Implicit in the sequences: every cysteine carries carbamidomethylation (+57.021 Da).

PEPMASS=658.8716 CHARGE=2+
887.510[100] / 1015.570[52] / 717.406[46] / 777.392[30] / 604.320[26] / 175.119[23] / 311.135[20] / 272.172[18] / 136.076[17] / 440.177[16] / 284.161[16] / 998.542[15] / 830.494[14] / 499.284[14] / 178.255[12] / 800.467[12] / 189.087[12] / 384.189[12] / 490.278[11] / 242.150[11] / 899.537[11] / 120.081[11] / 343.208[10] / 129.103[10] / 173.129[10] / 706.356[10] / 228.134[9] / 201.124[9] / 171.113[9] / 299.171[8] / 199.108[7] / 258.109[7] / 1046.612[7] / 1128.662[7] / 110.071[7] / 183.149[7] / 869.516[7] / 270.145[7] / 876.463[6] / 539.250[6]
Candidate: TSIQGILNFAPR [0.99]
Modified residues: none; Chemical formula: C59H97N17O17; Theoretical neutral mass: 1315.7248 Da; Neutral mass: 1315.729 Da; Order taken from the database: T1-S2
Annotated peaks:
887.510[100] = y8 / 1015.570[52] = y9 / 717.406[46] = y6 / 777.392[30] = none / 604.320[26] = y5 / 175.119[23] = y1 / 311.135[20] = none / 272.172[18] = y2 / 136.076[17] = none / 440.177[16] = none / 284.161[16] = b3-H2O / 998.542[15] = y9-NH3 / 830.494[14] = y7 / 499.284[14] = none / 178.255[12] = none / 800.467[12] = none / 189.087[12] = b2 / 384.189[12] = none / 490.278[11] = y4 / 242.150[11] = int IQ / 899.537[11] = none / 120.081[11] = immonium F / 343.208[10] = y3 / 129.103[10] = none / 173.129[10] = int SI-CO / 706.356[10] = none / 228.134[9] = int LN / 201.124[9] = int SI / 171.113[9] = int GI / 299.171[8] = int IQG / 199.108[7] = none / 258.109[7] = none / 1046.612[7] = none / 1128.662[7] = y10 / 110.071[7] = none / 183.149[7] = none / 869.516[7] = none / 270.145[7] = none / 876.463[6] = none / 539.250[6] = none

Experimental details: Sample: Moorella thermoacetica ATCC 39073. The sample: strain: ATCC 39073. For digestion, trypsin was used. The spectra come from Orbitrap Fusion Lumos, and fragmentation was by HCD.